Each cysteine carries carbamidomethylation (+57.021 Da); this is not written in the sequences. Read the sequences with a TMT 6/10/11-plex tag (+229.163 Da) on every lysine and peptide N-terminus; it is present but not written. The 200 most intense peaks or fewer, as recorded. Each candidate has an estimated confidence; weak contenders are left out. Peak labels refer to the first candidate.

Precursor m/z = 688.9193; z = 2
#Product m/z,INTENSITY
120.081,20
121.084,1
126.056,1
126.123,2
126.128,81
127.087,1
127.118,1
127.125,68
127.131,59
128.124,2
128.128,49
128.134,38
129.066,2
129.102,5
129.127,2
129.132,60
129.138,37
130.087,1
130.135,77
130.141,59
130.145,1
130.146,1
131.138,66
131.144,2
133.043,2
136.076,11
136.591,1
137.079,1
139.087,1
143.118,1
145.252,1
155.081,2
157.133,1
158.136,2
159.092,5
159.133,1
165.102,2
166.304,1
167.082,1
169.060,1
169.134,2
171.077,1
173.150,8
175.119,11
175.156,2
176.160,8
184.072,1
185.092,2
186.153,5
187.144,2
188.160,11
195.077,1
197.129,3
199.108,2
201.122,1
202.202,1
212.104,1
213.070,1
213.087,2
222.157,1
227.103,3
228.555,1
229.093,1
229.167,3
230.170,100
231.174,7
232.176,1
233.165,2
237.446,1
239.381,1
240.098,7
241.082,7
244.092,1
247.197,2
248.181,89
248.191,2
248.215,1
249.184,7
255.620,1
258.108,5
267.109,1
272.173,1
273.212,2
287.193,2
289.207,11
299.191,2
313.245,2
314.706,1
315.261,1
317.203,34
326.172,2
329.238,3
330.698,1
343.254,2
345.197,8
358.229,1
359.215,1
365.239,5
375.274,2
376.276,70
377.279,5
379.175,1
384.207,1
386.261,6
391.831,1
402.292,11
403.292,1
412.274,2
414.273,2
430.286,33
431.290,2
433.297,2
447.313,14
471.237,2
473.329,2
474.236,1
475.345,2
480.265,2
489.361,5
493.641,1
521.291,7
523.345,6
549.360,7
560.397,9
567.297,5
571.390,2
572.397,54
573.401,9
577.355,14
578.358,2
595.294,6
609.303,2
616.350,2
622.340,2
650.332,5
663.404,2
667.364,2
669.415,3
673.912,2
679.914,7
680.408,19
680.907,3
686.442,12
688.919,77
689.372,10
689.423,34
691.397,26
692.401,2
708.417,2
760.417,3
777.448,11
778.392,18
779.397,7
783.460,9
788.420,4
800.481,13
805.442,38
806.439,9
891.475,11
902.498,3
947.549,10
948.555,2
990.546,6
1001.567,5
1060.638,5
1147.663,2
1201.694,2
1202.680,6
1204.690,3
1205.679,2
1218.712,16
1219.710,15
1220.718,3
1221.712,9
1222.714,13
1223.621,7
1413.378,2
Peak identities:
ion	m/z
y1 +K	376.276
y2 +V	475.345
y3 +P	572.397
y4 +N	686.442
y5 +N	800.481
y6 +F	947.549
y7 +L	1060.638
b1 +S	317.203
b2 +L	430.286
b3 +F	577.355
b4 +N	691.397
b5 +N	805.442
b6 +P	902.498
b7 +V	1001.567
y4-NH3	669.415
y5-NH3	783.460
b2-H2O	412.274
b5-NH3	788.420
a1	289.207
a2	402.292
a3	549.360
a4	663.404
a5	777.448
p-H2O++	679.914
p-NH3++	680.408
p++	688.919
int(PV-CO)	169.134
int(PV)	197.129
int(NP)	212.104
int(NN)	229.093
immonium F	120.081
intact tag	230.170
tag reporter	126.123
tag reporter	126.128
tag reporter	127.118
tag reporter	127.125
tag reporter	127.131
tag reporter	128.124
tag reporter	128.128
tag reporter	128.134
tag reporter	129.127
tag reporter	129.132
tag reporter	129.138
tag reporter	130.135
tag reporter	130.141
tag reporter	130.145
tag reporter	130.146
tag reporter	131.138
tag reporter	131.144
immonium F 13C	121.084
intact tag 13C	231.174
intact tag 13C2	232.176
y1 13C	377.279
a2 13C	403.292
b2 13C	431.290
y3 13C	573.401
b3 13C	578.358
p-NH3++ 13C	680.907
p++ 13C	689.423
b4 13C	692.401
b5 13C	806.439
y6 13C	948.555
What it could be:
#1 SLFNNPVK (firm, 99%)
Molecular formula: C58[13C]8H107N13[15N]2O16 | Bonds covered: 7 of 7 | Protein: Asporin (ASPN, Q9BXN1) | Organism: Homo sapiens | Precursor neutral mass: 1375.824 Da | Order not shown by the fragments: none

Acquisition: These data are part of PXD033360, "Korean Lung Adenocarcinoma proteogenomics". The sample comes from Homo sapiens. Experimental condition: material: lung tissue; clinical group: never-smoker lung adenocarcinoma without EGFR or ALK alteration; extract: tryptic peptides, high-pH reversed-phase fraction, global proteome; fraction: 24. Proteolysis: trypsin. The fragmentation method was HCD, and the measurements were made on Q Exactive.